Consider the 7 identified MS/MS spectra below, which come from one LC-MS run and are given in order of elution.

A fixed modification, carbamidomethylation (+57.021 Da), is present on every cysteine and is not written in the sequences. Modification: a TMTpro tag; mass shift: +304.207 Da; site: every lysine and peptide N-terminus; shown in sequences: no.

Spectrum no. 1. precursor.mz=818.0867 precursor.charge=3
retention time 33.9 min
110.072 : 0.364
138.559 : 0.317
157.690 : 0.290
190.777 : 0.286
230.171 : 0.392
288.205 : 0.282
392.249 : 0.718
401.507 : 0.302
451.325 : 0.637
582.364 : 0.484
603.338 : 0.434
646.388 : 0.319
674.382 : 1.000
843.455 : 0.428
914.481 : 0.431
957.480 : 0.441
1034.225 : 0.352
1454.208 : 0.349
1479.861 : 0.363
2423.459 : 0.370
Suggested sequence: SPNAPEGPGPAGMAATCMK
Assignment confidence: highly likely, 90%
Formula: C91[13C]14H172N24[15N]4O32S3
Precursor error: +7.2 ppm
Matched intensity: 57%
What each peak is:
- b1, 392.249
- y1, 451.325
- y2, 582.364
- b3, 603.338
- a4, 646.388
- b4, 674.382
- y4, 843.455
- y5, 914.481
- b7, 957.480

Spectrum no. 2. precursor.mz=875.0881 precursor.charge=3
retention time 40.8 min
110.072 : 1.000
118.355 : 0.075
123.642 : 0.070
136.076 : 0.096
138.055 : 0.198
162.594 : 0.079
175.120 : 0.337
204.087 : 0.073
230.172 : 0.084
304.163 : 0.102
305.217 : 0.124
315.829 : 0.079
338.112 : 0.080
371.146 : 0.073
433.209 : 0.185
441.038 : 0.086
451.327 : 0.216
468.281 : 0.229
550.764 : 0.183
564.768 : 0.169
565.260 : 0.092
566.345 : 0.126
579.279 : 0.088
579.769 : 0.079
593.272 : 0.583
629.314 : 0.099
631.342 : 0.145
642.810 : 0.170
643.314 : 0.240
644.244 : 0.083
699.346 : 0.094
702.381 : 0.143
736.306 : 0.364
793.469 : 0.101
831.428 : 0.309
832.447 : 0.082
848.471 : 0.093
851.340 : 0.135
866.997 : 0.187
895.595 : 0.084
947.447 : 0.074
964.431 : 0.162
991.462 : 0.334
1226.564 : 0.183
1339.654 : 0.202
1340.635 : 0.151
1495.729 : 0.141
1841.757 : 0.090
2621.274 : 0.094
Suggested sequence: YYAECHGVIYVIDSTDEER
Assignment confidence: almost certain, 99%
Formula: C109[13C]7H172N26[15N]2O39S
Precursor error: +7.3 ppm
Matched intensity: 66%
Protein's organism: Mus musculus
What each peak is:
- immonium H, 110.072
- immonium Y, 136.076
- y1, 175.120
- y2, 304.163
- cleaved tag, 305.217
- y3, 433.209
- b1, 468.281
- b6^2, 564.768
- b7^2, 593.272
- b2, 631.342
- b8^2, 642.810
- b8^2 M+1, 643.314
- b9^2, 699.346
- b3, 702.381
- y6, 736.306
- b4, 831.428
- y7, 851.340
- y8, 964.431
- b5, 991.462
- y10, 1226.564
- y11, 1339.654
- y13, 1495.729

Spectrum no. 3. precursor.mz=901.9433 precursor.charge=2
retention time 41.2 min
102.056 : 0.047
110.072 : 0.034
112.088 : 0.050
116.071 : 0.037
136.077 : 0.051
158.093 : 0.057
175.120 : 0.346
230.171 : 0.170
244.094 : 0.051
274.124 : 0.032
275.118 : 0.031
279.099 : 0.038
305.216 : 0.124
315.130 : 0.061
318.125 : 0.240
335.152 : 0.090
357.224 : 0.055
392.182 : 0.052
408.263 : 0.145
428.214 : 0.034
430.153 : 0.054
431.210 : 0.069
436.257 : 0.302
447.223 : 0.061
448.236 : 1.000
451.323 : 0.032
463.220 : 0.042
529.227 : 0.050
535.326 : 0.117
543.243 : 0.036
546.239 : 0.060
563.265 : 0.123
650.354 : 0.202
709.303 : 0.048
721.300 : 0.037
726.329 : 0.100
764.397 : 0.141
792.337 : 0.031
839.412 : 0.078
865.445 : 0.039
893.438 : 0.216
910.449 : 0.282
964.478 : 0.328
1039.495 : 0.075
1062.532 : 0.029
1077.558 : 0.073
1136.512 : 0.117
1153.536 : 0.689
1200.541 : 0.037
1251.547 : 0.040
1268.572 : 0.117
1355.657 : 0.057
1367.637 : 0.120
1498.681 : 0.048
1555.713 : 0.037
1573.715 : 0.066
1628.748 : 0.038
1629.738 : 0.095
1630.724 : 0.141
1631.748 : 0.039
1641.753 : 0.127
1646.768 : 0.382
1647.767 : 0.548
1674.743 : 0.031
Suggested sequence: GM(+15.99)PTGEAMVAFESR
Assignment confidence: highly likely, 90%
Formula: C70[13C]7H124N18[15N]2O25S2
Precursor error: +3.2 ppm
Matched intensity: 22%
Protein's organism: Mus musculus
What each peak is:
- immonium E, 102.056
- immonium R-NH3, 112.088
- y1-NH3, 158.093
- y1, 175.120
- cleaved tag, 305.216
- b5, 764.397
- y7, 839.412
- a6, 865.445
- b6, 893.438
- y8, 910.449
- b7, 964.478
- y9, 1039.495

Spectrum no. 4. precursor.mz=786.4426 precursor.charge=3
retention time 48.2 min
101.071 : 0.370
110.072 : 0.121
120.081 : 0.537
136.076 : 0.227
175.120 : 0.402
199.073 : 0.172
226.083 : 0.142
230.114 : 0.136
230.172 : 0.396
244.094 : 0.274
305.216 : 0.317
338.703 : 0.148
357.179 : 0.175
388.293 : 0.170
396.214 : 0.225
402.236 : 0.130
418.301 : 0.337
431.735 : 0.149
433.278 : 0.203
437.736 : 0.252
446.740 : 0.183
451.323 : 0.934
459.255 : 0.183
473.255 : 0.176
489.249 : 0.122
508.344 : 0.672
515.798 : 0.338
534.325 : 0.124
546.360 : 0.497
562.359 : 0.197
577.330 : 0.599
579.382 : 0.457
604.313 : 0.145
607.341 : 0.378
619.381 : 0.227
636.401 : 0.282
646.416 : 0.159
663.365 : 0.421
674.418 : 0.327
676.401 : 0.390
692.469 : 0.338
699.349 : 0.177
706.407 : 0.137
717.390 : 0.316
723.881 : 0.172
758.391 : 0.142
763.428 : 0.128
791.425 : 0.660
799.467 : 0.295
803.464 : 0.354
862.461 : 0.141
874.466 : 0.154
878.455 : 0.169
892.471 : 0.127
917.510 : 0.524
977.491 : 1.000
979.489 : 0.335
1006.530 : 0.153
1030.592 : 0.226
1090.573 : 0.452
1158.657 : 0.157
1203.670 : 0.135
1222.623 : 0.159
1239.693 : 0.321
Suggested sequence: LQQENLQMFTQLQK
Assignment confidence: highly likely, 90%
Formula: C92[13C]14H175N23[15N]4O30S
Precursor error: -0.4 ppm
Matched intensity: 31%
Protein's organism: Mus musculus
What each peak is:
- immonium Q, 101.071
- immonium F, 120.081
- cleaved tag, 305.216
- ENL internal, 357.179
- b1, 418.301
- y1, 451.323
- b2, 546.360
- y2-NH3, 562.359
- y2, 579.382
- b3, 674.418
- y3, 692.469
- b4, 803.464
- b5, 917.510
- b6, 1030.592
- b7, 1158.657

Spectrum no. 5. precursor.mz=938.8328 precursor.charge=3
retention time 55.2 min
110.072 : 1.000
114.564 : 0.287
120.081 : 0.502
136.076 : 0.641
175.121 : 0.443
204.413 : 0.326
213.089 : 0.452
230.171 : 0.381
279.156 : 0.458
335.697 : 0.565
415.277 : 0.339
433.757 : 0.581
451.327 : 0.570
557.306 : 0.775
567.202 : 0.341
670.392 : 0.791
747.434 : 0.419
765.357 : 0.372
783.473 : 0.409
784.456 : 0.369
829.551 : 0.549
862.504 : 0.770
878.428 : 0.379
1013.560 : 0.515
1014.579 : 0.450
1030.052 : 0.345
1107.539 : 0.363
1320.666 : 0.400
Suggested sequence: HDLLTEPDLGVTIDLINPDTYR
Assignment confidence: highly likely, 90%
Formula: C119[13C]7H201N29[15N]2O41
Precursor error: -0.2 ppm
Matched intensity: 56%
Protein's organism: Mus musculus
What each peak is:
- immonium H, 110.072
- immonium Y, 136.076
- y1, 175.121
- PD internal, 213.089
- b2^2, 279.156
- b3^2, 335.697
- b5-H2O^2, 433.757
- b2, 557.306
- b3, 670.392
- y6, 765.357
- b4, 783.473
- y7, 878.428
- b6, 1013.560
- y11, 1320.666

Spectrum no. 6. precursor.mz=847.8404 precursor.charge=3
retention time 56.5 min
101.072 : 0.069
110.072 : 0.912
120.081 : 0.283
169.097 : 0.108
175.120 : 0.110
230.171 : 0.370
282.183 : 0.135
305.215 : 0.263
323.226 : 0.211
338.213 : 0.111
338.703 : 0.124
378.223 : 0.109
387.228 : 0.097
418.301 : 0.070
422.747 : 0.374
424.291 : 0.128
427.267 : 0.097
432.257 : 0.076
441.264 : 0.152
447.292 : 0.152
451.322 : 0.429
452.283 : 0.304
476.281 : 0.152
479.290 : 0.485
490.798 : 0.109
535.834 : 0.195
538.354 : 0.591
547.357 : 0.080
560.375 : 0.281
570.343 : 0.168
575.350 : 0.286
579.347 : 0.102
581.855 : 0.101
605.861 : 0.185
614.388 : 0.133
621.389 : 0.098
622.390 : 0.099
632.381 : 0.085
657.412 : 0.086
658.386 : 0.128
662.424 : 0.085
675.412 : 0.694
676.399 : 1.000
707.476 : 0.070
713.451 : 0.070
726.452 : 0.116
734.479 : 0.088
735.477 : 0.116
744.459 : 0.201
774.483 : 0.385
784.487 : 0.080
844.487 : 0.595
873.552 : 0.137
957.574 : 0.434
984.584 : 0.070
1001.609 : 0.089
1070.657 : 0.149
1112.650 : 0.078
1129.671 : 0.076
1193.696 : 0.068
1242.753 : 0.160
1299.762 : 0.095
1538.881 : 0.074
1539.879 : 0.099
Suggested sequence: GNVTPAIISAALQQVVHSK
Assignment confidence: almost certain, 99%
Formula: C101[13C]14H195N27[15N]4O32
Precursor error: +2.3 ppm
Matched intensity: 55%
Protein's organism: Mus musculus
What each peak is:
- immonium Q, 101.072
- immonium H, 110.072
- PA internal, 169.097
- PAI internal, 282.183
- cleaved tag, 305.215
- y3^2, 338.213
- y1, 451.322
- b2, 476.281
- y2, 538.354
- a3, 547.357
- b3, 575.350
- b4-H2O, 658.386
- y3, 675.412
- b4, 676.399
- y4, 774.483
- b6, 844.487
- y5, 873.552
- b7, 957.574
- y6-NH3, 984.584
- y6, 1001.609
- b8, 1070.657
- y7-NH3, 1112.650
- y7, 1129.671
- y8, 1242.753
- b11, 1299.762

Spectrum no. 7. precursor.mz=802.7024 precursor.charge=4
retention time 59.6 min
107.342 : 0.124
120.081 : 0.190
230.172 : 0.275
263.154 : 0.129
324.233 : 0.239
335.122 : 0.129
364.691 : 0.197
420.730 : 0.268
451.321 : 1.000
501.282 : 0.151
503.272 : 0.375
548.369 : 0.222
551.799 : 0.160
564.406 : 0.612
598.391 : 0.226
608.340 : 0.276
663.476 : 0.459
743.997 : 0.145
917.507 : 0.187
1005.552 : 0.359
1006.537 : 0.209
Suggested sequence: HTDSLFPILLQTLSDESDEVVLK
Assignment confidence: highly likely, 90%
Formula: C132[13C]14H237N29[15N]4O46
Precursor error: +7.3 ppm
Matched intensity: 56%
Protein's organism: Mus musculus
What each peak is:
- immonium F, 120.081
- b5-H2O^2, 420.730
- y1, 451.321
- b6^2, 503.272
- b7^2, 551.799
- y2, 564.406
- b8^2, 608.340
- y3, 663.476

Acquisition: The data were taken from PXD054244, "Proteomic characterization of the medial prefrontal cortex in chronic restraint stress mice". Biological source: Mus musculus. Conditions of this sample: material: medial prefrontal cortex. The proteins had been digested by trypsin. Instrument: Orbitrap Fusion Lumos.